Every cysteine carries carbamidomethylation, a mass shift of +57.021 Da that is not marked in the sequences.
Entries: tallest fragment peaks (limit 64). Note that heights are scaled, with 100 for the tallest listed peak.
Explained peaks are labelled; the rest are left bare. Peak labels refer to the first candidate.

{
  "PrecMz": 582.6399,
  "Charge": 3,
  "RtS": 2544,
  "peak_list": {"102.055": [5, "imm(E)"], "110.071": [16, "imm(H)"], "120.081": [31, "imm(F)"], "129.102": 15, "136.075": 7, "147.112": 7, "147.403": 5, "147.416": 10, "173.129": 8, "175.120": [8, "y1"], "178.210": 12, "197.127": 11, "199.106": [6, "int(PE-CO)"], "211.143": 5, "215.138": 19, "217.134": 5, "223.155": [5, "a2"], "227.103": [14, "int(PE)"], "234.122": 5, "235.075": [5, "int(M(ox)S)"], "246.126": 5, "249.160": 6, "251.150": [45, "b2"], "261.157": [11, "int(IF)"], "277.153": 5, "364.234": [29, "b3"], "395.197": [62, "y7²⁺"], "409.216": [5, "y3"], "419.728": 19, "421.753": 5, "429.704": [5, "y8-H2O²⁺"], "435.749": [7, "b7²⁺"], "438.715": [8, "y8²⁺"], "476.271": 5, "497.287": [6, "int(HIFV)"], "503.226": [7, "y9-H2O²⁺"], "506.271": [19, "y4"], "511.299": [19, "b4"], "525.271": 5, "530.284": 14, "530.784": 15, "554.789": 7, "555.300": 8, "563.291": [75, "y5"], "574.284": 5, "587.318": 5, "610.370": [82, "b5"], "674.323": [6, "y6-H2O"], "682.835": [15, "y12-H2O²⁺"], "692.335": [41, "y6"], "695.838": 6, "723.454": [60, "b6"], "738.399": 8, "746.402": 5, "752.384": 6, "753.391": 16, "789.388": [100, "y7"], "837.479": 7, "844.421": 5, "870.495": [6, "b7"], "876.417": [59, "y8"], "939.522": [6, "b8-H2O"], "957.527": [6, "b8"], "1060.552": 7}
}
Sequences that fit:
* LHIFVIM(ox)SPEGPSFR (prob. 0.99)
Modified residues: oxidation on M7
Neutral mass: 1744.898 Da

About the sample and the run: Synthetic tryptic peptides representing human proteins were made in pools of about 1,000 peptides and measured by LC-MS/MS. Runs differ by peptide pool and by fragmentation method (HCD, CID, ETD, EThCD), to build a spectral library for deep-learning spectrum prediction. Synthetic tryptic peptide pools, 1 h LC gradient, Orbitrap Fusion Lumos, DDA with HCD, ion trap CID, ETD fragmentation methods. Conditions of this sample: run type: standard; material: synthetic tryptic peptide pool. Ions fragmented via HCD. Material: synthetic peptides.